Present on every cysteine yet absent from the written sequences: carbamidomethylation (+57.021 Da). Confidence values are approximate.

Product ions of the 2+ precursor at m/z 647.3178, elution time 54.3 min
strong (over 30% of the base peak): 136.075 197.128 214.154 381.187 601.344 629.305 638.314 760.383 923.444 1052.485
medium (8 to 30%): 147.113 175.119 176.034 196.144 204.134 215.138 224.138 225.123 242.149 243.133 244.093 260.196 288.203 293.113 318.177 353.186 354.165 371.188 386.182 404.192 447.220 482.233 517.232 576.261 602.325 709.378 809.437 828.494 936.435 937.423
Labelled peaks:
147.113  y1 +K
204.134  y2 +G
318.177  y3 +N
447.220  y4 +E
576.261  y5 +E
760.383  y7 +LA
923.444  y8 +Y
1052.485  y9 +E
242.149  b2 +QL
371.188  b3 +E
224.138  b2-H2O
225.123  b2-NH3
354.165  b3-NH3
517.232  b4-NH3
214.154  a2
638.314  parent-H2O^2
215.138  int. LE-CO
243.133  int. LE
244.093  int. EN
293.113  int. EY
136.075  immonium Y
Best match: QLEYLAEENGK [99%]
PTMs: none | Theoretical neutral mass: 1292.6248 Da | Cleavages seen: 8 of 10 | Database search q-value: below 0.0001 | Precursor neutral mass: 1292.621 Da

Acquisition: The biological source of the sample is Cricetulus griseus. Sample conditions: strain: CHO-K1 (monoclonal antibody producing); material: cells; medium: SFM-II; treatment: 37 °C (no shift). Peptides were produced with trypsin as the protease. Fragmentation by HCD; spectra measured on Orbitrap Eclipse.